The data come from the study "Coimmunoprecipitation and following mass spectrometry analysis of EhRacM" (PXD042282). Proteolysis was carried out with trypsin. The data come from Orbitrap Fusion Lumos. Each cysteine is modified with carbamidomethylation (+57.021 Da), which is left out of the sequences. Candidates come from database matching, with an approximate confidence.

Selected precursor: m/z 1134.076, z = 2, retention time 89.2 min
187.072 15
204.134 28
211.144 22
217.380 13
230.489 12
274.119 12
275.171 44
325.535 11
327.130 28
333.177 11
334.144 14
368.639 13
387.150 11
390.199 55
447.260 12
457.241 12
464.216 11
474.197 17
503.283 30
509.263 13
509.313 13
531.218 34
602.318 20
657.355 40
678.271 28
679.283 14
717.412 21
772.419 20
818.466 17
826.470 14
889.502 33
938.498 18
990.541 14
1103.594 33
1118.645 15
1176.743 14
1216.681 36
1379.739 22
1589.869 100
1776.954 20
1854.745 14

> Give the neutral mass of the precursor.
2266.137 Da, calculated as (m/z − 1.00728) × 2.

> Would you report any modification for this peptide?
None to report.

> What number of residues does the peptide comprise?
The peptide has 22 residues.

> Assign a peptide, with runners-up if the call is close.
#1 EAGSFGEPLYLDVATTLLDAGK: firm, 99%

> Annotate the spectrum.
204.13: y2, 275.17: y3, 390.20: y4, 503.28: y5, 717.41: y7, 818.47: y8, 889.50: y9, 1103.59: y11, 1216.68: y12, 1379.74: y13, 1589.87: y15, 678.27: b7, 327.13: b4-H2O, 474.20: b5-H2O, 531.22: b6-H2O, 187.07: internal GE, 211.14: internal PL, 602.32: internal PLYLD

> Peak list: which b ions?
b7.

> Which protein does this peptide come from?
pyruvate dehydrogenase (NADP(+)) (EHI_051060, C4LTX6), residues 328 to 349.